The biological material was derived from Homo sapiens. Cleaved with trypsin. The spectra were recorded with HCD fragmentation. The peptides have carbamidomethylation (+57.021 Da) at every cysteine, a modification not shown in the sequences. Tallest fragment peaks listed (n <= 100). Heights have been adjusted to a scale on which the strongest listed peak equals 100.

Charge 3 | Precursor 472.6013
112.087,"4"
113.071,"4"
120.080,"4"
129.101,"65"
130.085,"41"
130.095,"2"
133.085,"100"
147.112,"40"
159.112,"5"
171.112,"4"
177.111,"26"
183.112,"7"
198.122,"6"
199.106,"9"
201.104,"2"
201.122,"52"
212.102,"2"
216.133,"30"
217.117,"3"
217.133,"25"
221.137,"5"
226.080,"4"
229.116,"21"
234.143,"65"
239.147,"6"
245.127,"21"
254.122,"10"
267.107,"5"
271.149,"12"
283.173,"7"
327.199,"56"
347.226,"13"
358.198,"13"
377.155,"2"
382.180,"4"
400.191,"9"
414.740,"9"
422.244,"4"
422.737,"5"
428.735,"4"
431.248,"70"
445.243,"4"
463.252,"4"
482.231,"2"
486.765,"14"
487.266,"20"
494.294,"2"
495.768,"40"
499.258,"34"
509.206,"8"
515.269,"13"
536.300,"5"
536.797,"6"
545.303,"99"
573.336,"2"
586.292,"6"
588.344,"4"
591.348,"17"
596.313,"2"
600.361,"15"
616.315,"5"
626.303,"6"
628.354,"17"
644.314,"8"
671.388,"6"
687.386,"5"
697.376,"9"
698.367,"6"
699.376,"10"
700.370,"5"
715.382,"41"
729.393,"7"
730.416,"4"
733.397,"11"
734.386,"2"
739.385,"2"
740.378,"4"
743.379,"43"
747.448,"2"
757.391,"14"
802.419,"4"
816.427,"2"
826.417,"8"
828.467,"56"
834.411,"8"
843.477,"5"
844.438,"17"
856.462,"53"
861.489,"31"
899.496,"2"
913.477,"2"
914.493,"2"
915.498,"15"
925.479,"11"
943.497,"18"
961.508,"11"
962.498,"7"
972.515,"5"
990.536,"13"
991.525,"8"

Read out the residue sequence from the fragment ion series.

At charge 3+, a precursor m/z of 472.6013 gives a neutral mass of 1414.782 Da.

For the y series, read from the C-terminus and start from water plus a proton (19.018):
y1 147.112: +128.094 = K
y2 234.143: +87.031 = S
y3 347.226: +113.083 = L/I
y4 494.294: +147.068 = F
y5 591.348: +97.054 = P
y6 747.448: +156.100 = R
y7 861.489: +114.041 = N
y8 990.536: +129.047 = E
Delta mass, final y ion to intact peptide (MH+): 425.25 = a stretch that the mass alone does not identify

Here is the b series, read from the N-terminus and starting from a proton (1.007):
b2 199.106: +198.099 = a gap, perhaps P + T
b3 327.199: +128.093 = K

Joining the ladders at b 327.199 and y 990.536: 99.06 = V

Combined: [198.099]KVENRPFLSK. These steps give only the mass of each gap. Each L may be isoleucine.

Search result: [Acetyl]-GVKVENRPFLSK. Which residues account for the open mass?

The gap of 198.099 is [Acetyl]-GV, calculated 198.100.
The whole peptide comes to 1414.793 Da, against 1414.782 measured.

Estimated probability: 99%
Interpreted peaks: 112.087 Imm-R-NH3, 120.080 Imm-F, 129.101 y_1-H2O, 130.085 y_1-NH3, 147.112 y_1, 171.112 a_2, 199.106 b_2, 216.133 y_2-H2O, 217.117 y_2-NH3, 234.143 y_2, 327.199 b_3, 347.226 y_3, 382.180 ENR-H2O internal, 400.191 ENR internal, 422.244 y_7-H2O²⁺, 422.737 y_7-NH3²⁺, 431.248 y_7²⁺, 445.243 PFLS internal, 486.765 y_8-H2O²⁺, 494.294 y_4, 495.768 y_8²⁺, 499.258 VENR internal, 515.269 NRPF internal, 536.300 y_9-H2O²⁺, 536.797 y_9-H2O²⁺ isotope, 545.303 y_9²⁺, 573.336 y_5-H2O, 591.348 y_5, 730.416 y_6-NH3, 747.448 y_6, 843.477 y_7-H2O, 861.489 y_7, 972.515 y_8-H2O, 990.536 y_8